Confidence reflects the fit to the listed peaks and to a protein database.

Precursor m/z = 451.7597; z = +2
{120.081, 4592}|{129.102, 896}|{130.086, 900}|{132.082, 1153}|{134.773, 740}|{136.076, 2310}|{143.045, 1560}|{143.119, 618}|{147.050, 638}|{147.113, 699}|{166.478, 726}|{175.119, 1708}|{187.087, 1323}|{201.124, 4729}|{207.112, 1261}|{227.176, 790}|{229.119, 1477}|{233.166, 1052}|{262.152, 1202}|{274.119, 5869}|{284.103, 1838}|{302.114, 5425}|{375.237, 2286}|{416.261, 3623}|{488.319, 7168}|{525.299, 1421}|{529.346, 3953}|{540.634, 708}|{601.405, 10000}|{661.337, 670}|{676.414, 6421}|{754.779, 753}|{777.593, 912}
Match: DWILISR - 99%
Molecular formula: C42H67N11O11
Bonds covered: 5 of 6
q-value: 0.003
Protein: Phosphatidylinositol-3-phosphatase SAC1 (Sacm1l, Q9EP69)
Location: 207-213
Organism: Mus musculus
Ion assignments: 601.405 [y5], 488.319 [y4], 274.119 [a2], 302.114 [b2], 201.124 [IS internal], 375.237 [y3], 284.103 [b2-H2O], 175.119 [y1], 262.152 [y2], 227.176 [IL internal]

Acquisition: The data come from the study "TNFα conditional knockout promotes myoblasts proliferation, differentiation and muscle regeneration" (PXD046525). The sample was taken from Mus musculus. The digestion used trypsin. Measured on Orbitrap Exploris 480 (HCD).